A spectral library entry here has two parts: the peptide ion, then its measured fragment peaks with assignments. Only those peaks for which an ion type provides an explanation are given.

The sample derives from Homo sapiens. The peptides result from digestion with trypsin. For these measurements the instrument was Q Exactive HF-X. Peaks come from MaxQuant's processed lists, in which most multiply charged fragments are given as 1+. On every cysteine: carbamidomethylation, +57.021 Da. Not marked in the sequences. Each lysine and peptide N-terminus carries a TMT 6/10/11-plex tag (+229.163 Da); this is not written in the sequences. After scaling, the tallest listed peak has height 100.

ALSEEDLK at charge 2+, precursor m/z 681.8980
102.06=6.3 E immonium
230.17=100.0 intact tag
273.21=11.1 a1+
301.21=22.5 b1+
376.28=21.5 y1+
386.30=3.8 a2+
414.29=9.0 b2+
489.36=20.7 y2+
501.32=4.2 b3+
604.39=4.4 y3+
630.37=4.5 b4+
733.43=3.0 y4+
759.41=3.4 b5+
874.44=18.1 b6+
949.51=6.4 y6+
987.53=3.8 b7+
1062.59=3.6 y7+
1362.79=44.6 precursor+
Match confidence: almost certain, 99%

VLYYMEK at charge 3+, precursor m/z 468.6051
102.06=2.9 E immonium
104.05=20.6 M immonium
136.08=100.0 Y immonium
230.17=29.4 intact tag
244.16=2.8 y2-H2O++
301.24=13.6 a1+
329.24=41.4 b1+
359.25=1.1 y1-NH3+
376.28=39.0 y1+
414.33=5.9 a2+
442.32=72.9 b2+
487.31=10.0 y2-H2O+
505.32=47.6 y2+
577.39=14.8 a3+
605.39=57.7 b3+
636.36=19.3 y3+
740.46=7.1 a4+
768.45=11.0 b4+
799.42=1.7 y4+
Match confidence: almost certain, 99%

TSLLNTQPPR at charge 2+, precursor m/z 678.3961
101.07=3.4 Q immonium
175.12=11.1 y1+
230.17=100.0 intact tag
255.15=7.5 y2-NH3+
303.22=2.7 a1+
331.22=5.2 b1+
352.20=18.9 y3-NH3+
369.23=9.0 y3+
418.25=4.7 b2+
531.34=7.0 b3+
644.42=6.4 b4+
758.46=6.6 b5+
987.57=3.9 b7+
1025.58=5.6 y9+
1355.79=54.8 precursor+
Match confidence: almost certain, 99%